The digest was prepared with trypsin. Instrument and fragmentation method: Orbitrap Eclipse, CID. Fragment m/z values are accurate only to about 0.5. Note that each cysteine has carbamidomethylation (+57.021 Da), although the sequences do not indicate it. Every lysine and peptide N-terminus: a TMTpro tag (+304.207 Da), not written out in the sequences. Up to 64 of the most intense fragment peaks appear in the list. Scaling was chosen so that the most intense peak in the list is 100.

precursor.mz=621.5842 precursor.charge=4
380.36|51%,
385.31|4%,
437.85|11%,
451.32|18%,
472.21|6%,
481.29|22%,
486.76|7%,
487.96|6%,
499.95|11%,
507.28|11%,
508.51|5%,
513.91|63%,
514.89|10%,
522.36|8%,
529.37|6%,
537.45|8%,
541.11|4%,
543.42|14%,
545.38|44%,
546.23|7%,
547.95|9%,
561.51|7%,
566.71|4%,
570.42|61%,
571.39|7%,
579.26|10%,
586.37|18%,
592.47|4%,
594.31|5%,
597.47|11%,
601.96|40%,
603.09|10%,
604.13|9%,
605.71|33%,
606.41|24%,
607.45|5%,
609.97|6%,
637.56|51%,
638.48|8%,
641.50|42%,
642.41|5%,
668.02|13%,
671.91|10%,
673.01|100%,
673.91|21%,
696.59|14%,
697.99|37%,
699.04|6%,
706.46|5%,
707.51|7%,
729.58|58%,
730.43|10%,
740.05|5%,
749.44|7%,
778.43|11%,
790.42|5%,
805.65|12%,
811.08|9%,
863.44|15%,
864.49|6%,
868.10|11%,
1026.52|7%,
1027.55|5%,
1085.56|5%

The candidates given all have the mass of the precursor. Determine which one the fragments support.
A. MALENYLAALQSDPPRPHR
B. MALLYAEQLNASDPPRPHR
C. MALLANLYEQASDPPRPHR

A. How many b and y ions does each candidate match? 17 for A, 4 for B and 5 for C.

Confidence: almost certain, 99%
Explained peaks: y_6^2 at 380.36 | y_7^2 at 437.85 | b_2 at 507.28 | b_6^2 at 513.91 | y_9^2 at 545.38 | b_7^2 at 570.42 | y_15^3 at 579.26 | a_3 at 592.47 | y_10^2 at 601.96 | y_11^2 at 637.56 | b_9^2 at 641.50 | y_12^2 at 673.01 | b_10^2 at 697.99 | y_13^2 at 729.58 | b_4 at 749.44 | b_12^2 at 805.65 | y_14^2 at 811.08 | b_5 at 863.44 | b_5 M+1 at 864.49 | y_15^2 at 868.10 | b_6 at 1026.52 | b_6 M+1 at 1027.55